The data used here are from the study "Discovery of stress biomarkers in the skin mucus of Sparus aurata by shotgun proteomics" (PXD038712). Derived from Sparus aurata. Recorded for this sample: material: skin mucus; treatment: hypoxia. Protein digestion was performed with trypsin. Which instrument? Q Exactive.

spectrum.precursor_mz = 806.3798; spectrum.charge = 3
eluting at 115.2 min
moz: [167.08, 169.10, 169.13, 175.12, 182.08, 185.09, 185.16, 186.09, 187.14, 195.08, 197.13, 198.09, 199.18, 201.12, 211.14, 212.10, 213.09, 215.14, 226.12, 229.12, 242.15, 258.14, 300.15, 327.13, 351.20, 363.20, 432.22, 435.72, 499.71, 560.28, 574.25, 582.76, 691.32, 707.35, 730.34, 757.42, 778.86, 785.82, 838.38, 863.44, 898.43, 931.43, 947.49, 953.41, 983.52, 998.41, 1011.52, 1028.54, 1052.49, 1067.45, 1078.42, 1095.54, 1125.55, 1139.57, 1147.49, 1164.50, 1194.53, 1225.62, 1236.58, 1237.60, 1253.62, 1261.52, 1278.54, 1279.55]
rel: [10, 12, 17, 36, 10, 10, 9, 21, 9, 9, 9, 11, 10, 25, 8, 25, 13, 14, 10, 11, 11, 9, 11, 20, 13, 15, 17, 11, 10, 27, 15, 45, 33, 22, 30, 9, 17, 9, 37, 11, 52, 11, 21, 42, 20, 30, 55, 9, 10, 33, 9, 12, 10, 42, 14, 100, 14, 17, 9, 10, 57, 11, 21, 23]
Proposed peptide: GAGQEIRDAIQNPNDFMQQER (0.99)
Precursor mass error: -0.6 ppm
Cleavages seen: 14 of 20
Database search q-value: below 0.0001
Protein match: Family with sequence similarity 49 member A (CYRIA, A0A671VKU8)
Protein positions: 84-104
Taxon: Sparus aurata
Stretches of unproven order: G1-G3, E5-I6, R7-A9, Q19-E20
Fragment matches: 175.12 -> y1+ | 432.22 -> y3+ | 560.28 -> y4+ | 691.32 -> y5+ | 838.38 -> y6+ | 953.41 -> y7+ | 1067.45 -> y8+ | 1164.50 -> y9+ | 582.76 -> y9++ | 1278.54 -> y10+ | 931.43 -> y15++ | 1052.49 -> y17++ | 186.09 -> b3+ | 898.43 -> b9+ | 1011.52 -> b10+ | 1139.57 -> b11+ | 1253.62 -> b12+ | 1147.49 -> y9-NH3+ | 574.25 -> y9-NH3++ | 1261.52 -> y10-NH3+ | 1236.58 -> b12-NH3+ | 983.52 -> a10+ | 1225.62 -> a12+ | 212.10 -> internal NP | 242.15 -> internal IQ | 300.15 -> internal DAI | 327.13 -> internal PND | 1237.60 -> b12-NH3+ isotope | 1279.55 -> y10+ isotope